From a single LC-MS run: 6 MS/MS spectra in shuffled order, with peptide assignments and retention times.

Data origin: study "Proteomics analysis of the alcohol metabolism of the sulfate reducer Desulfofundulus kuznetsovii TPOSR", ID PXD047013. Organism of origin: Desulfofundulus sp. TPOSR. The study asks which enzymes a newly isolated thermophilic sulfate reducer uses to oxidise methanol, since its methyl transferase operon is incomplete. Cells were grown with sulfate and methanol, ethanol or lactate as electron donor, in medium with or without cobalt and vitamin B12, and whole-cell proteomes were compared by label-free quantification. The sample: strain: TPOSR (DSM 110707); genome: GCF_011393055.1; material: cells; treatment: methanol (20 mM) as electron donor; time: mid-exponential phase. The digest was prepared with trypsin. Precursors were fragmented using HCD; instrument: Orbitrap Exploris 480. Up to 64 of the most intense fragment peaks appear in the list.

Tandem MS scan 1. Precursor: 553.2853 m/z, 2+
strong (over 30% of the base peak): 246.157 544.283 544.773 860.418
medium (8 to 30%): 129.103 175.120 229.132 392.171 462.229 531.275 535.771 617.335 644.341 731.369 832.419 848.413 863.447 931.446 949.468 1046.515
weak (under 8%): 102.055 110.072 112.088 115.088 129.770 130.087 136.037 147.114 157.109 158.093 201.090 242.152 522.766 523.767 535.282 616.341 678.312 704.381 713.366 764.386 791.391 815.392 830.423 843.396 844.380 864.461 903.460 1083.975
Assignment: RTGLSESEAR, 0.99
Marked peaks: 175.120 y1 | 246.157 y2 | 462.229 y4 | 678.312 y6 | 791.391 y7 | 848.413 y8 | 949.468 y9 | 644.341 b6 | 731.369 b7 | 860.418 b8 | 931.446 b9 | 157.109 y1-18 | 158.093 y1-17 | 229.132 y2-17 | 713.366 b7-18 | 843.396 b8-17 | 616.341 a6 | 832.419 a8 | 903.460 a9 | 544.283 precursor-18^2+ | 544.773 precursor-17^2+ | 201.090 EA internal | 102.055 imm(E) | 112.088 imm(R-17)
Retention time: 7.4 min

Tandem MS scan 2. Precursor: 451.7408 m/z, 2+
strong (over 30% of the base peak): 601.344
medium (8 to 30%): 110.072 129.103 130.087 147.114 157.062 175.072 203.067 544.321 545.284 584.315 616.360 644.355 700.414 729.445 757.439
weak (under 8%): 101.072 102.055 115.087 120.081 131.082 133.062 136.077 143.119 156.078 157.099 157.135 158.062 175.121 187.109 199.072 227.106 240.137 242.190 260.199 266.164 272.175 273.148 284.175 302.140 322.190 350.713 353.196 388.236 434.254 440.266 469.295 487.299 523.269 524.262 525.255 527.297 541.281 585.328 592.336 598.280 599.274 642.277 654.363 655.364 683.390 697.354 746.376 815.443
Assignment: SDVGGVRVN, 0.99
Marked peaks: 133.062 y1 | 388.236 y3 | 487.299 y4 | 544.321 y5 | 601.344 y6 | 700.414 y7 | 350.713 y7^2+ | 815.443 y8 | 203.067 b2 | 302.140 b3 | 469.295 y4-18 | 527.297 y5-17 | 584.315 y6-17 | 683.390 y7-17 | 175.072 a2 | 129.103 VG-28 internal | 157.099 VG internal
Retention time: 12.8 min

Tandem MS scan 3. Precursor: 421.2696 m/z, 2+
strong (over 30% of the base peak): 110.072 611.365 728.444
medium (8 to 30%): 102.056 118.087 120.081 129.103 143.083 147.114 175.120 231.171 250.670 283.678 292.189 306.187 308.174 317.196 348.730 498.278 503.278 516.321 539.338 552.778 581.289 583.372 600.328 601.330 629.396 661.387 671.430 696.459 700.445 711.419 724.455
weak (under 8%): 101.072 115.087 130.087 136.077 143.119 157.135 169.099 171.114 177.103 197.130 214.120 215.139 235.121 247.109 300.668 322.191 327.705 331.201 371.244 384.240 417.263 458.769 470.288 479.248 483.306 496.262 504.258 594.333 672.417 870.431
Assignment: LGGRVQIV, 0.99
Marked peaks: 118.087 y1 | 231.171 y2 | 671.430 y6 | 728.444 y7 | 171.114 b2 | 384.240 b4 | 483.306 b5 | 611.365 b6 | 306.187 b6^2+ | 724.455 b7 | 327.705 y6-17^2+ | 711.419 y7-17 | 143.119 a2 | 583.372 a6 | 696.459 a7 | 101.072 imm(Q)
Retention time: 19.3 min

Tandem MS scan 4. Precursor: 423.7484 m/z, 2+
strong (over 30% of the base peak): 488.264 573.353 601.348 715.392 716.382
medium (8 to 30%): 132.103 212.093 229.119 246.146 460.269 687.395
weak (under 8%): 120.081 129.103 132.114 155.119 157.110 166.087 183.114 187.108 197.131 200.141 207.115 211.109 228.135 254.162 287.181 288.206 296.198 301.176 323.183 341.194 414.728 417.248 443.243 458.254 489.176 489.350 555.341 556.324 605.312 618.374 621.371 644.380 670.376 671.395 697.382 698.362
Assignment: RPSFINL, 0.98
Marked peaks: 132.103 y1 | 246.146 y2 | 254.162 b2 | 341.194 b3 | 488.264 b4 | 601.348 b5 | 301.176 b5^2+ | 715.392 b6 | 228.135 y2-18 | 229.119 y2-17 | 323.183 b3-18 | 697.382 b6-18 | 698.362 b6-17 | 460.269 a4 | 573.353 a5 | 687.395 a6 | 120.081 imm(F)
Retention time: 28.5 min

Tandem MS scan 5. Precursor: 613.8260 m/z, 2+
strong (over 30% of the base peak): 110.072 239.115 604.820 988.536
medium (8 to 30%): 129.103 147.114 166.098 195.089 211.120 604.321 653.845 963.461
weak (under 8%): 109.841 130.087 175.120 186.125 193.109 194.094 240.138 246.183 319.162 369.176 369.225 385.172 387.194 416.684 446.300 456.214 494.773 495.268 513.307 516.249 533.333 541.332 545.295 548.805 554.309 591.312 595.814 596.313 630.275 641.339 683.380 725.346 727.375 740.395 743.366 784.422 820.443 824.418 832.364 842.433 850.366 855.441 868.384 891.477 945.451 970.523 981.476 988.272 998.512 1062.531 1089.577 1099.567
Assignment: HTPATDASSLVK, 0.99
Marked peaks: 147.114 y1 | 246.183 y2 | 446.300 y4 | 533.333 y5 | 820.443 y8 | 891.477 y9 | 988.536 y10 | 494.773 y10^2+ | 1089.577 y11 | 545.295 y11^2+ | 239.115 b2 | 868.384 b9 | 981.476 b10 | 129.103 y1-18 | 130.087 y1-17 | 970.523 y10-18 | 850.366 b9-18 | 963.461 b10-18 | 1062.531 b11-18 | 211.120 a2 | 604.820 precursor-18^2+ | 385.172 PATD internal | 456.214 PATDA internal | 110.072 imm(H)
Retention time: 12.9 min

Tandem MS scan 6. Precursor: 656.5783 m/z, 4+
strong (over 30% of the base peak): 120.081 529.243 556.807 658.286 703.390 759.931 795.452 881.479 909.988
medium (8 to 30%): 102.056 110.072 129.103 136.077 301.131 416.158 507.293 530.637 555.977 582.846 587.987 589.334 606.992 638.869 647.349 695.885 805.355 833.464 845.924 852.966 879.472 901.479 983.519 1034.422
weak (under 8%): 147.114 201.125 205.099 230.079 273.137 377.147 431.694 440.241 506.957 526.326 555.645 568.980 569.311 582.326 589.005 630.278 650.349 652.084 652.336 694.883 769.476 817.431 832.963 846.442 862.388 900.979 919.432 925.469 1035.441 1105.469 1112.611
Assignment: HYDLEFGGDALEVHRDAIRPGQK, 0.90
Marked peaks: 147.114 y1 | 769.476 y7 | 589.334 y10^2+ | 638.869 y11^2+ | 703.390 y12^2+ | 759.931 y13^2+ | 506.957 y13^3+ | 795.452 y14^2+ | 530.637 y14^3+ | 852.966 y15^2+ | 568.980 y15^3+ | 881.479 y16^2+ | 587.987 y16^3+ | 909.988 y17^2+ | 606.992 y17^3+ | 983.519 y18^2+ | 301.131 b2 | 416.158 b3 | 529.243 b4 | 658.286 b5 | 805.355 b6 | 431.694 b7^2+ | 1034.422 b9 | 1105.469 b10 | 129.103 y1-18 | 694.883 y12-17^2+ | 900.979 y17-18^2+ | 901.479 y17-17^2+ | 273.137 a2 | 652.084 precursor-18^4+ | 205.099 FG internal | 230.079 GGD internal | 377.147 FGGD internal | 102.056 imm(E) | 110.072 imm(H) | 120.081 imm(F) | 136.077 imm(Y) | 507.293 y13^3+ iso1 | 569.311 y15^3+ iso1 | 652.336 precursor-18^4+ iso1
Retention time: 23.4 min